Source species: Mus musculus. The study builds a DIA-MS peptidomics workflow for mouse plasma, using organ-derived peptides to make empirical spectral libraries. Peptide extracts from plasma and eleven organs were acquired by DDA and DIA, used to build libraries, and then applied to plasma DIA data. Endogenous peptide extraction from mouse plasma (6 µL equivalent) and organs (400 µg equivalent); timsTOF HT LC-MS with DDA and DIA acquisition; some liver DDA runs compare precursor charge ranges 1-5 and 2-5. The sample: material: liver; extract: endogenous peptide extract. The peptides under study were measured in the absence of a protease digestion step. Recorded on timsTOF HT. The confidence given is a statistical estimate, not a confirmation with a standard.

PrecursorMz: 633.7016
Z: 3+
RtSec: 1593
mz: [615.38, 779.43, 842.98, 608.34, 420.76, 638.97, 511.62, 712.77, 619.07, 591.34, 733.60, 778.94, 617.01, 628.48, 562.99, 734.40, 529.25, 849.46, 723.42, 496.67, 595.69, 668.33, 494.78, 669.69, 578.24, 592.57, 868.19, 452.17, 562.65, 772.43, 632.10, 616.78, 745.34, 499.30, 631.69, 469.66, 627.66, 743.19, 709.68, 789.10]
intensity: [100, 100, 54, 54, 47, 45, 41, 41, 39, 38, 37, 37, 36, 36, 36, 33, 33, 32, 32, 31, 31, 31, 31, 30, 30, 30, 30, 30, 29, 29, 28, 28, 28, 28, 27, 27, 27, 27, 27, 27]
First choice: LTKNFAAELAPKNIRVN (90%)
Chemical formula: C85H143N25O24; Share of listed intensity explained: 11%; Bonds covered: 4 of 16; Protein match: Dehydrogenase/reductase SDR family member 4 (Dhrs4, Q99LB2); Protein's organism: Mus musculus; Neutral mass: 1898.083 Da
Interpreted peaks: 420.76: y7 2+ | 778.94: y14 2+ | 842.98: y15 2+ +K | 494.78: b9 2+